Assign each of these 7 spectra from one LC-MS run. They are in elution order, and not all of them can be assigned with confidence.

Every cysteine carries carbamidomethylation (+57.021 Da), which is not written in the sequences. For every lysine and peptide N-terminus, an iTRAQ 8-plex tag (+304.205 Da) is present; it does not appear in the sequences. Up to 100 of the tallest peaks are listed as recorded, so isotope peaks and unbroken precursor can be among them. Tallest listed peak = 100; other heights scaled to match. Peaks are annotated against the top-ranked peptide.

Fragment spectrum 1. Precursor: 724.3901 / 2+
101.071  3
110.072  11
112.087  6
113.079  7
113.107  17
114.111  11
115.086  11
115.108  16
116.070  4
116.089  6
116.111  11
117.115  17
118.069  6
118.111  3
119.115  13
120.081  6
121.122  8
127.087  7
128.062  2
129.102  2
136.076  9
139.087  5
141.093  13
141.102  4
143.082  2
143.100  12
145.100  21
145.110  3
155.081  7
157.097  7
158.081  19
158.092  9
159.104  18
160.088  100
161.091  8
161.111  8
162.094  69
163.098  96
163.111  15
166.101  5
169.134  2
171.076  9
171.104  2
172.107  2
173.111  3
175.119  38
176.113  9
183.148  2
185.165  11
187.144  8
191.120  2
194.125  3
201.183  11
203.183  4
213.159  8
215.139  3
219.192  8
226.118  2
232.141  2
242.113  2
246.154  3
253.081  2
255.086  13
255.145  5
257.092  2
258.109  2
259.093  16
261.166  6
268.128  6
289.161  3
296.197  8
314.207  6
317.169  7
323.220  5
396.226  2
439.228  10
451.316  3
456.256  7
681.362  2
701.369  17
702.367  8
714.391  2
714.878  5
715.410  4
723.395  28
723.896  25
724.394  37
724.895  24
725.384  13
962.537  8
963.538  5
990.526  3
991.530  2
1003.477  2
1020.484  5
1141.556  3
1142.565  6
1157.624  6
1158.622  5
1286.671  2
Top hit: none found

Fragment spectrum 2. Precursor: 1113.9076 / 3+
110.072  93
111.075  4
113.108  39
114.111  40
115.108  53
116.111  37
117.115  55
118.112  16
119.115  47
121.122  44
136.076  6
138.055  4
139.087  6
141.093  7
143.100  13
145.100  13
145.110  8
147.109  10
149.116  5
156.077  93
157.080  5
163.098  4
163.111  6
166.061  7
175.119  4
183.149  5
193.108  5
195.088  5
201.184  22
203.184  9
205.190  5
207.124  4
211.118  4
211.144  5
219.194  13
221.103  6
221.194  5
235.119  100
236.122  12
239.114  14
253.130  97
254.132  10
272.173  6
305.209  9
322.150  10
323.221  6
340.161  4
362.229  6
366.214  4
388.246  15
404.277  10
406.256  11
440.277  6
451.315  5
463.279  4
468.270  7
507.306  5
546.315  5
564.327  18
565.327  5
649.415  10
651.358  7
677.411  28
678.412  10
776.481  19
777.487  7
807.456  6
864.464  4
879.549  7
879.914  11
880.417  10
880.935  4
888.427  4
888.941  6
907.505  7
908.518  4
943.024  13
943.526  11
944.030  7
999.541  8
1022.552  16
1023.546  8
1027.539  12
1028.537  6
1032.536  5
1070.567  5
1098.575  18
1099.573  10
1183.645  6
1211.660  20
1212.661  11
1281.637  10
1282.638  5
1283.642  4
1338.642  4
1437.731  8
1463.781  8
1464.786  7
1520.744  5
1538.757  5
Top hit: not identified

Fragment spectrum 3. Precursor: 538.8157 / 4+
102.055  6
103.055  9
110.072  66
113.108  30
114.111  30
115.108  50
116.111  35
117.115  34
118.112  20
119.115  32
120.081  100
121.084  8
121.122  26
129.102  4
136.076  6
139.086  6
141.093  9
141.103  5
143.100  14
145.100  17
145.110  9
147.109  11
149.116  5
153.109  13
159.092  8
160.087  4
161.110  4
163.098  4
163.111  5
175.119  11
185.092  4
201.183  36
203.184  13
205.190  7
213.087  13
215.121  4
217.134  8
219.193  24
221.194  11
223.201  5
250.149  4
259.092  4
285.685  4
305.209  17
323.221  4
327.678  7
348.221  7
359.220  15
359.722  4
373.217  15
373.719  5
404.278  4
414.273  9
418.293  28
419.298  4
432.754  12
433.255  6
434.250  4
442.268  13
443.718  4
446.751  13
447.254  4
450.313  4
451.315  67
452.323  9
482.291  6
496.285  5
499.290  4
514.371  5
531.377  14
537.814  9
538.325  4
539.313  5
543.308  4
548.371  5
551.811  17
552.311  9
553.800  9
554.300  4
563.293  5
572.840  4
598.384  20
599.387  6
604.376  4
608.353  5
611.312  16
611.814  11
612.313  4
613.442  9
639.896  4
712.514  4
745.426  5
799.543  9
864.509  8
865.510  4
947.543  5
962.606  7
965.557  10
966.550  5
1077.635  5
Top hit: no confident match

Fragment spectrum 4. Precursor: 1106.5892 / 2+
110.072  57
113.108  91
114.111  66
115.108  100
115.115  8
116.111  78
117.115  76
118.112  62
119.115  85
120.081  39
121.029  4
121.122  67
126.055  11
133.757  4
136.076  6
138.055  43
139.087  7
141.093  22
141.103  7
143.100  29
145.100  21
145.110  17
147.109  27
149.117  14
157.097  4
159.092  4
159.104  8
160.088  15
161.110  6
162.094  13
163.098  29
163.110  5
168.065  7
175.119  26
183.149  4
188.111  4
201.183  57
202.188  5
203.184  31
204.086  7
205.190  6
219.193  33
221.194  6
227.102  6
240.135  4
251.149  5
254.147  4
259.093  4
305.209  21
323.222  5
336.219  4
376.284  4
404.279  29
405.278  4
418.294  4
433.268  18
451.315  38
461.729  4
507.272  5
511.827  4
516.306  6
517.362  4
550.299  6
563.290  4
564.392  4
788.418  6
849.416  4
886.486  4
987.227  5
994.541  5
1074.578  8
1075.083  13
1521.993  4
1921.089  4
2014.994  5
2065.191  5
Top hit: no reliable match

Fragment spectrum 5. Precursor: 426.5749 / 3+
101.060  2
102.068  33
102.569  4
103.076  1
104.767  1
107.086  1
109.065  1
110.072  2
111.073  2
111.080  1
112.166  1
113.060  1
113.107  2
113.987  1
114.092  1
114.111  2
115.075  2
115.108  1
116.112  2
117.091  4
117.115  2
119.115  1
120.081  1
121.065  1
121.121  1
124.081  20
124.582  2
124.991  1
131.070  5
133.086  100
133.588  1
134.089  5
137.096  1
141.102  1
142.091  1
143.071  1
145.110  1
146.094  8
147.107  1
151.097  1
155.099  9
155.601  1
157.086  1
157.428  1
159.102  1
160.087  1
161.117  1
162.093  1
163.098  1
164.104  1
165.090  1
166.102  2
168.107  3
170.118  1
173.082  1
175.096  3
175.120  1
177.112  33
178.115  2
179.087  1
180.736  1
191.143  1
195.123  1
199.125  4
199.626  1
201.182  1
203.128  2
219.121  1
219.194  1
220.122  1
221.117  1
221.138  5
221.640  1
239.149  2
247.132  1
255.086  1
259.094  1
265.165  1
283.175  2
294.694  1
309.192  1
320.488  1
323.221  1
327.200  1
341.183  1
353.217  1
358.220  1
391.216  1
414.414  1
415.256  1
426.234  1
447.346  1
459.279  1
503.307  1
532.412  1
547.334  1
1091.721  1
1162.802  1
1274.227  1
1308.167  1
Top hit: unidentified

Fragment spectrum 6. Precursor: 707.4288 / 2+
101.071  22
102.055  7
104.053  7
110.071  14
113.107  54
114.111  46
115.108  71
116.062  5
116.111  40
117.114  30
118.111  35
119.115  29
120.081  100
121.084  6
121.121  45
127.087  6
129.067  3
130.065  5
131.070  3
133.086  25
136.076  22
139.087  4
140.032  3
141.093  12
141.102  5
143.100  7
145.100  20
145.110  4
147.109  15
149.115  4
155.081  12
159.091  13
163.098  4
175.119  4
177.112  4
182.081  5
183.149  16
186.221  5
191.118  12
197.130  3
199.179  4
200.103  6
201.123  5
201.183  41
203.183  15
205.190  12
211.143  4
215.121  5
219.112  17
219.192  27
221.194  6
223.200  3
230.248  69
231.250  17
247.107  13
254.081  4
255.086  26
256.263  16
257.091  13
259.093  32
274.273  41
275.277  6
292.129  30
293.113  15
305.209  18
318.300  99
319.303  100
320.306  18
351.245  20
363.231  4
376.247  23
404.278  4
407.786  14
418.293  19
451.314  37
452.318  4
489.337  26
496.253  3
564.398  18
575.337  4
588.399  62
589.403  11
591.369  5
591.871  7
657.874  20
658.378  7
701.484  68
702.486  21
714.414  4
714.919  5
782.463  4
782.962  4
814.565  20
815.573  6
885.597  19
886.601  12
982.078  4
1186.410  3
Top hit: unidentified

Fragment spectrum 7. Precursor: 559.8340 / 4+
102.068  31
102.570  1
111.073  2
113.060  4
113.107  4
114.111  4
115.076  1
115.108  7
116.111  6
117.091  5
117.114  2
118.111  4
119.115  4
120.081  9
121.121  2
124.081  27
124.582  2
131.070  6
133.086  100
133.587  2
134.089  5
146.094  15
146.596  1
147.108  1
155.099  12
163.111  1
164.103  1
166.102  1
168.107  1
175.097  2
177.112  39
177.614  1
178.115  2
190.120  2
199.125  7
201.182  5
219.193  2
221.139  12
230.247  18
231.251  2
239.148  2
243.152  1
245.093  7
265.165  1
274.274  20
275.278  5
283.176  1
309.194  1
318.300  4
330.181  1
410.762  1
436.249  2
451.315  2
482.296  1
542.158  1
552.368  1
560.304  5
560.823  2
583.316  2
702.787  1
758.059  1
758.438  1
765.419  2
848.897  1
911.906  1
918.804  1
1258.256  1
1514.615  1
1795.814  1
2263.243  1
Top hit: no reliable match

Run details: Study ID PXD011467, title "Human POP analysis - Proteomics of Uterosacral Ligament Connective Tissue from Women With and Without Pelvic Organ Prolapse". The sample comes from Homo sapiens. Sample details: material: uterosacral ligament connective tissue. The peptides result from digestion with trypsin. Recorded on Q Exactive.